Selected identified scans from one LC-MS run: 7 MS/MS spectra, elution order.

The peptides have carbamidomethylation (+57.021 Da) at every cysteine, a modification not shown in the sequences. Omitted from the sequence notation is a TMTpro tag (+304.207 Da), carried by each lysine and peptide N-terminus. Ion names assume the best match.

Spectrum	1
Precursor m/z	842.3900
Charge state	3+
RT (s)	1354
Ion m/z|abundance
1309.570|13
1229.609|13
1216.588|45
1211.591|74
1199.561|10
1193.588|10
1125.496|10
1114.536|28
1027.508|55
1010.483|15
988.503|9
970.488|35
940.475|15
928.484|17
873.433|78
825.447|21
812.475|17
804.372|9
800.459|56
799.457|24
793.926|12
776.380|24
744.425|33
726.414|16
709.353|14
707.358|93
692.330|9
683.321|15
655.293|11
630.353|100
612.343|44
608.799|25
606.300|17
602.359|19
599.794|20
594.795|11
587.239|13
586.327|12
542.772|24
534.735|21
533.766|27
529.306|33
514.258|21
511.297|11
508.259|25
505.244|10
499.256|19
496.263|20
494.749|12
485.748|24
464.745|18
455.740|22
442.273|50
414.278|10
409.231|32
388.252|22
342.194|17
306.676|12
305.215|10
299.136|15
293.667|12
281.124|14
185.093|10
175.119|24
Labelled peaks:
y1: 175.119
int PS: 185.093
int PSN-H2O: 281.124
int PSN: 299.136
cleaved tag: 305.215
b3-H2O(2+): 306.676
y3: 409.231
a1: 414.278
b1: 442.273
b6-H2O(2+): 455.740
b6(2+): 464.745
y9-H3PO4(2+): 485.748
y4: 496.263
b7-H2O(2+): 499.256
b7(2+): 508.259
b2-H2O: 511.297
y10-H3PO4(2+): 514.258
b2: 529.306
y9(2+): 534.735
b8-H2O(2+): 542.772
int PSNSSN: 587.239
b9-H2O(2+): 599.794
a3: 602.359
y12-H3PO4(2+): 606.300
b9(2+): 608.799
b3-H2O: 612.343
b3: 630.353
y12(2+): 655.293
b11-NH3(2+): 692.330
y6: 707.358
y7-H3PO4: 776.380
y8-H3PO4: 873.433
b6: 928.484
y9-H3PO4: 970.488
y10-H3PO4: 1027.508
y11-H3PO4: 1114.536
b9-NH3: 1199.561
y12-H3PO4: 1211.591
b9: 1216.588
y12: 1309.570
Proposed peptide: HSTPSNSSNPSGPPS[Phospho]PNSPHR, probability 0.99
Elemental formula: C95[13C]7H159N32[15N]2O39P
Cleavages seen: 11 of 20
Protein match: Serine/threonine-protein kinase MRCK beta (CDC42BPB, Q9Y5S2)

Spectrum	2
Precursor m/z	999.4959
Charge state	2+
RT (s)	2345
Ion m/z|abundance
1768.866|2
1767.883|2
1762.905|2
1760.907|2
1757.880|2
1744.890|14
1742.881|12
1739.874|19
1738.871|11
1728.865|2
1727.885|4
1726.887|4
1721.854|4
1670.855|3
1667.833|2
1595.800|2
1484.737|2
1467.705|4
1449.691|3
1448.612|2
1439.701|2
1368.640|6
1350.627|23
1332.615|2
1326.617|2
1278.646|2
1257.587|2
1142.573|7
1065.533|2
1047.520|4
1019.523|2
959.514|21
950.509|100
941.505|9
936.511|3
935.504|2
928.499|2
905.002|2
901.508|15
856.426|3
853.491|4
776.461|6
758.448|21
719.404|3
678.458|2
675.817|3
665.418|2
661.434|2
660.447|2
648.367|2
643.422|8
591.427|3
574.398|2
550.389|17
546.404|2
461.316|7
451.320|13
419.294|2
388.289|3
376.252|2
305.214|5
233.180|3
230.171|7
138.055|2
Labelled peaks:
cleaved tag: 305.214
y1: 451.320
b1: 461.316
a2: 546.404
y2: 550.389
b2: 574.398
b3-H3PO4: 643.422
y3: 665.418
b9-H3PO4(2+): 675.817
b4-H3PO4: 758.448
y5: 853.491
b4: 856.426
prec-H3PO4(2+): 950.509
b6-H3PO4: 1047.520
y7: 1142.573
y8: 1257.587
y9-H3PO4: 1326.617
b9-H3PO4: 1350.627
y10-H3PO4: 1439.701
b9: 1448.612
b10-H3PO4: 1449.691
Proposed peptide: RLS[Phospho]DCESTDVK, probability 0.95
Elemental formula: C67[13C]14H139N18[15N]4O31PS
Cleavages seen: 8 of 10
Protein match: Probable helicase senataxin (SETX, Q7Z333)

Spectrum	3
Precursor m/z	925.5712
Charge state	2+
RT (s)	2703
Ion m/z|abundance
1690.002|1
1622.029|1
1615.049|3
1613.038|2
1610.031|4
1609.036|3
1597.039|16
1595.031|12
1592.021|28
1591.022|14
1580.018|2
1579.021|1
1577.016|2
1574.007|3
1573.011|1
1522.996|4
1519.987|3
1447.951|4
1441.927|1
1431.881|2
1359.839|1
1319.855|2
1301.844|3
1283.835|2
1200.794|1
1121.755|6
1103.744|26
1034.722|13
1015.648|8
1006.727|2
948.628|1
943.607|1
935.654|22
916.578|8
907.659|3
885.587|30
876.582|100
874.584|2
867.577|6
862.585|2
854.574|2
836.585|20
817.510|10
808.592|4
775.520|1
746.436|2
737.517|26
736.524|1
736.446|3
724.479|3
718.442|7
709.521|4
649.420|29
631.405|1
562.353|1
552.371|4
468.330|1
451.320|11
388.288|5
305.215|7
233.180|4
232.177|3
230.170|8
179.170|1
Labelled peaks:
cleaved tag: 305.215
y1: 451.320
y2: 552.371
y3-H2O: 631.405
y3: 649.420
a1: 709.521
y4-H3PO4: 718.442
b1: 737.517
a2: 808.592
y5-H3PO4: 817.510
b2: 836.585
prec-H3PO4(2+): 876.582
a3: 907.659
b3: 935.654
a4: 1006.727
y7-H3PO4: 1015.648
b4: 1034.722
b5-H3PO4: 1103.744
b6-H3PO4: 1200.794
b7-H3PO4: 1301.844
Proposed peptide: KVVVS[Phospho]PTK, probability 0.99
Elemental formula: C63[13C]21H148N13[15N]6O23P
Cleavages seen: 7 of 7
Protein match: Nucleolin (NCL, P19338)

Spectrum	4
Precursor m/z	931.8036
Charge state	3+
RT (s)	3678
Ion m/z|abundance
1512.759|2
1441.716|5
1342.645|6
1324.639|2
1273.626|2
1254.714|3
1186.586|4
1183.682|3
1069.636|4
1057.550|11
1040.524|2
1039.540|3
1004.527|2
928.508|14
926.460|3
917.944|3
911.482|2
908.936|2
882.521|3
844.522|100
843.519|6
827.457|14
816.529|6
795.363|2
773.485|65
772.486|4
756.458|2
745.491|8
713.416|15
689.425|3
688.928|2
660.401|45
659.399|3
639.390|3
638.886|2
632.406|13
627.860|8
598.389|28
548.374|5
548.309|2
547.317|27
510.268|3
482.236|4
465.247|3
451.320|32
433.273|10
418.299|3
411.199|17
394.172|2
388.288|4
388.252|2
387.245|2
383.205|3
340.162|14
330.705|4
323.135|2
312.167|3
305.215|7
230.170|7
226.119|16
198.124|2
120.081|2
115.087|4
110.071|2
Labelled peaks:
immonium F: 120.081
int PQ-CO: 198.124
int PQ: 226.119
cleaved tag: 305.215
int PQN: 340.162
int APQN: 411.199
b1: 433.273
y1: 451.320
int PQNAV: 510.268
b2: 547.317
y2: 598.389
a3: 632.406
b3: 660.401
y3: 713.416
a4: 745.491
b4-NH3: 756.458
b4: 773.485
a5: 816.529
y4: 827.457
b5: 844.522
y5-NH3: 911.482
y14-H3PO4(2+): 926.460
y5: 928.508
y6-H2O: 1039.540
y6-NH3: 1040.524
y6: 1057.550
b7: 1069.636
b8: 1183.682
y7: 1186.586
b9: 1254.714
y8: 1273.626
y9-H3PO4: 1342.645
y10-H3PO4: 1441.716
y11-H3PO4: 1512.759
Proposed peptide: QNLLAPQNAVS[Phospho]SEETNDFK, probability 0.90; else QNLLAPQNAVSS[Phospho]EETNDFK, probability 0.05
Positional isomers that this scan does not fully resolve.
Elemental formula: C105[13C]14H192N27[15N]4O43P
Cleavages seen: 16 of 18
Protein match: Osteopontin (SPP1, P10451)

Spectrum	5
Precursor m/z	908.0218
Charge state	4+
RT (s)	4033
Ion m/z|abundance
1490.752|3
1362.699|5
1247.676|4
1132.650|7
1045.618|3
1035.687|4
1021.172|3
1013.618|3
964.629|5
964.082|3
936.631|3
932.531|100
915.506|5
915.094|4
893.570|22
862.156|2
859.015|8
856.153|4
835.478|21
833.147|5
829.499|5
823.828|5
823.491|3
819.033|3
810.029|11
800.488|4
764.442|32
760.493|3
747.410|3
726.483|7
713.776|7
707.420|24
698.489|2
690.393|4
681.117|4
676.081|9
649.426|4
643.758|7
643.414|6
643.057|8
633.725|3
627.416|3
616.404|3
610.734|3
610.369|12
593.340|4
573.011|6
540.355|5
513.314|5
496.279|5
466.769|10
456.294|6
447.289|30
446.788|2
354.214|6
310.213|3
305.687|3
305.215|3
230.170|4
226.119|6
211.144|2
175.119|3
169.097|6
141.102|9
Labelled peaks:
int PA-CO: 141.102
int PA: 169.097
y1: 175.119
int PI: 211.144
int PQ: 226.119
cleaved tag: 305.215
y5(2+): 305.687
int VPI: 310.213
y6(2+): 354.214
b3-H3PO4(2+): 447.289
y9(2+): 466.769
b3(2+): 496.279
y4: 513.314
b7(3+): 573.011
y5: 610.369
int PPK: 627.416
b9(3+): 643.057
b10(3+): 676.081
y6-NH3: 690.393
y6: 707.420
b11(3+): 713.776
int PPKV: 726.483
y7-NH3: 747.410
b6-H3PO4(2+): 760.493
y7: 764.442
b7-H3PO4(2+): 810.029
b14(3+): 833.147
y8: 835.478
b7(2+): 859.015
b15(3+): 862.156
b3-H3PO4: 893.570
b9-H3PO4(2+): 915.094
y9-NH3: 915.506
y9: 932.531
b9(2+): 964.082
b10-H3PO4(2+): 964.629
b10(2+): 1013.618
b11-H3PO4(2+): 1021.172
y10: 1045.618
y11: 1132.650
y12: 1247.676
y13: 1362.699
y14: 1490.752
Proposed peptide: SKS[Phospho]PPKVPIVIQDDSLPAGPPPQIR, probability 0.85; else S[Phospho]KSPPKVPIVIQDDSLPAGPPPQIR, probability 0.10
Positional isomers that this scan does not fully resolve.
Elemental formula: C143[13C]21H274N35[15N]6O47P
Cleavages seen: 16 of 24
Protein match: SUZ RNA-binding domain-containing (SZRD1, Q7Z422)

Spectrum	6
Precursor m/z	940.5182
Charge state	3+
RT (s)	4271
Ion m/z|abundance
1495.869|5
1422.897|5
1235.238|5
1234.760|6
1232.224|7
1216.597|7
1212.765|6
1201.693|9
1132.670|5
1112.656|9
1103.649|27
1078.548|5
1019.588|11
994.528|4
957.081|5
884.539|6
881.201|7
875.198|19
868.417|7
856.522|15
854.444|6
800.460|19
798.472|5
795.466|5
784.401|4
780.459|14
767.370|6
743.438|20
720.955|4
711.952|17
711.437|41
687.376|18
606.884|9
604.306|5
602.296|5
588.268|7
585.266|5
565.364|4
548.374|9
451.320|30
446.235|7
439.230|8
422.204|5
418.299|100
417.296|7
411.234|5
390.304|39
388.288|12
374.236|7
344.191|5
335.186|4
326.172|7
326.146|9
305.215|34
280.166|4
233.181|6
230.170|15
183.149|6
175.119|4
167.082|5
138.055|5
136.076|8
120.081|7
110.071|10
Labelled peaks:
immonium Y: 136.076
cleaved tag: 305.215
int PGGN: 326.146
a1: 390.304
b1: 418.299
int PGGNI: 439.230
y1: 451.320
int PGGNIY: 602.296
y5-H3PO4(2+): 606.884
y3: 711.437
y7-H3PO4(2+): 711.952
b5: 743.438
y4-H3PO4: 780.459
b6: 856.522
b7: 1019.588
b8: 1132.670
b9-H3PO4: 1201.693
y5-H3PO4: 1212.765
y7-H3PO4: 1422.897
Proposed peptide: IPGGNIYIS[Phospho]PLKS[Phospho]PYK, probability 0.99
Elemental formula: C107[13C]21H208N22[15N]6O37P2
Cleavages seen: 7 of 15
Protein match: Retinoblastoma-associated protein (RB1, P06400)

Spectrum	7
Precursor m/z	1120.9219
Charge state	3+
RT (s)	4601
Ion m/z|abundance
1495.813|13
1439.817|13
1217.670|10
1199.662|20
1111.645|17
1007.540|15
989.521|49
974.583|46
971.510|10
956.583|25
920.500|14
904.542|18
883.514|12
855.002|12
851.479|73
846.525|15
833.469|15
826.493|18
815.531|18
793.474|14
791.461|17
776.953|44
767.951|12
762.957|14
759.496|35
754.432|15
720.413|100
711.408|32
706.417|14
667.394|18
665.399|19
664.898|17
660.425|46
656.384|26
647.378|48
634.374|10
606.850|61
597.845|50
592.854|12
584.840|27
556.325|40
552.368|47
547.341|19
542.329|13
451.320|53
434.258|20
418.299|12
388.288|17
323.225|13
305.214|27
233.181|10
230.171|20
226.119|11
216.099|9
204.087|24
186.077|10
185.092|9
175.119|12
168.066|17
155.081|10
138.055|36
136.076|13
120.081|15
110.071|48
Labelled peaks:
immonium H: 110.071
int PS: 185.092
int SQ: 216.099
cleaved tag: 305.214
b1: 434.258
y1: 451.320
b2: 547.341
y2: 552.368
b7(2+): 556.325
b8-H2O(2+): 597.845
b8(2+): 606.850
b9-H2O(2+): 647.378
b9(2+): 656.384
b3: 660.425
y3: 667.394
b10-H2O(2+): 711.408
b10(2+): 720.413
y4: 754.432
b4: 759.496
b11-H2O(2+): 767.951
b11(2+): 776.953
b12(2+): 826.493
y5-H2O: 833.469
b5: 846.525
y5: 851.479
b13(2+): 855.002
b14(2+): 883.514
y6-H3PO4: 920.500
b6-H2O: 956.583
b6: 974.583
y7-H3PO4: 1007.540
b7: 1111.645
y9-H3PO4: 1217.670
b10: 1439.817
Proposed peptide: ELLVSQHTVQLVGGLS[Phospho]PLSS[Phospho]PSDTK, probability 0.95
Elemental formula: C129[13C]14H242N32[15N]4O51P2
Cleavages seen: 19 of 24
Protein match: Apoptotic chromatin condensation inducer in the nucleus (ACIN1, Q9UKV3)

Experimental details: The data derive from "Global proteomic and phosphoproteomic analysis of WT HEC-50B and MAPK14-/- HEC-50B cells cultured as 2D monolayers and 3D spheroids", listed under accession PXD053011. Derived from Homo sapiens. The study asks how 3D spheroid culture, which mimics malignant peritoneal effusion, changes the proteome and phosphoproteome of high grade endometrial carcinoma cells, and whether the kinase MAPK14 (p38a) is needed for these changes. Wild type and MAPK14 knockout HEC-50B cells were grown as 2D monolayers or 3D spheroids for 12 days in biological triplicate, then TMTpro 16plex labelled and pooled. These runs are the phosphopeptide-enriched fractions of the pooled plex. Recorded for this sample: strain: HEC-50B; material: cells; time: 12 days culture; extract: phosphopeptides (Fe-NTA enrichment); mixed conditions: wild type and MAPK14 knockout, 2D monolayer and 3D spheroid; fraction: 3. Enzymatic digestion was performed using trypsin. Mass spectrometer Orbitrap Exploris 480, fragmentation HCD.